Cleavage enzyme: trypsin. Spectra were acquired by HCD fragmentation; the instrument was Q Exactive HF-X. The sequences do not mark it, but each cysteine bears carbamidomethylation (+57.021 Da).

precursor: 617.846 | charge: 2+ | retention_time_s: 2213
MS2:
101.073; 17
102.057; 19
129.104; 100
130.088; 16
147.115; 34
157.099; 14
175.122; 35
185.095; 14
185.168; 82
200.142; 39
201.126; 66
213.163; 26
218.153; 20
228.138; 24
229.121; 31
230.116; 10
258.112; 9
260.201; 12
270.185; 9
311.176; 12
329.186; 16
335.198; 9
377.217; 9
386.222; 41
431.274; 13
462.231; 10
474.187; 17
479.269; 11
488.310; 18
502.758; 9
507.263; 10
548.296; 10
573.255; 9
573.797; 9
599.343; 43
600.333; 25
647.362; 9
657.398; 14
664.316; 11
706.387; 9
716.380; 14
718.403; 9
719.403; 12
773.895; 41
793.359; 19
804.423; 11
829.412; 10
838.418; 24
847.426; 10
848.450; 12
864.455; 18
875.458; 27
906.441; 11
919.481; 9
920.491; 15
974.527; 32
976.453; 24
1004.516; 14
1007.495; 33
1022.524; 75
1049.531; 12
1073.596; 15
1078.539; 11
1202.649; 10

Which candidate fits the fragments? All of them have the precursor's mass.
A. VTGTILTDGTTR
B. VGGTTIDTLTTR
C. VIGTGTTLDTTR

Candidate C, VIGTGTTLDTTR. Matched fragment ions of the b and y series: 3 for A, 5 for B and 7 for C.

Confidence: 0.99
Interpreted peaks:
* 175.12 = y(1)
* 377.22 = y(3)
* 706.39 = y(6)
* 864.46 = y(8)
* 1022.52 = y(10)
* 213.16 = b(2)
* 270.19 = b(3)
* 847.43 = y(8)-NH3
* 1004.52 = y(10)-H2O
* 502.76 = y(10)-H2O^2
* 185.17 = a(2)
* 329.19 = internal IGTG